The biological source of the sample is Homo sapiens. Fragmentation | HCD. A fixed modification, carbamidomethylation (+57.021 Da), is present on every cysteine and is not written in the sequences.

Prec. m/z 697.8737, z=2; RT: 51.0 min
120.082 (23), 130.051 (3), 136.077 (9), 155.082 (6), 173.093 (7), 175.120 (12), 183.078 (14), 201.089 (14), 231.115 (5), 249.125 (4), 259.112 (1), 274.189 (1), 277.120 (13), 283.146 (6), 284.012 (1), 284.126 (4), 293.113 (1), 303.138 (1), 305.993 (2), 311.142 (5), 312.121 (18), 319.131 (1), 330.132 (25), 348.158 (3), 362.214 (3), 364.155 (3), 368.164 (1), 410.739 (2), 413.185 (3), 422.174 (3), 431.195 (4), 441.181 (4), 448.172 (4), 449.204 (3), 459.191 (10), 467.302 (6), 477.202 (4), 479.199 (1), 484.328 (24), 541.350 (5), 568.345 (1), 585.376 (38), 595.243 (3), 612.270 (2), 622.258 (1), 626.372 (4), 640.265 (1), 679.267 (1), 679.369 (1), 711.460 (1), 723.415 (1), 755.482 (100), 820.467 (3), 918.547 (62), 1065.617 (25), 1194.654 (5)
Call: EAEFYGITPLVR
Estimated confidence: 99%
Not ruled out: none in contention
Elemental formula: C65H99N15O19; Theoretical neutral mass: 1393.7242 Da; Precursor mass error: +6.2 ppm; Bonds covered: 8 of 11; Protein: BTB/POZ domain-containing protein KCTD3 (KCTD3, Q9Y597); Protein's organism: Homo sapiens
Fragment matches:
y1 +R: 175.120
y2 +V: 274.189
y4 +PL: 484.328
y5 +T: 585.376
y7 +GI: 755.482
y8 +Y: 918.547
y9 +F: 1065.617
y10 +E: 1194.654
b2 +EA: 201.089
b3 +E: 330.132
b4 +F: 477.202
b5 +Y: 640.265
y4-NH3: 467.302
y5-NH3: 568.345
b2-H2O: 183.078
b3-H2O: 312.121
b4-H2O: 459.191
b5-H2O: 622.258
a2: 173.093
a4: 449.204
a5: 612.270
int. EF-CO: 249.125
int. EF-H2O: 259.112
int. EF: 277.120
int. FY-CO: 283.146
int. FY: 311.142
int. AEF: 348.158
int. FYG: 368.164
immonium F: 120.082
immonium Y: 136.077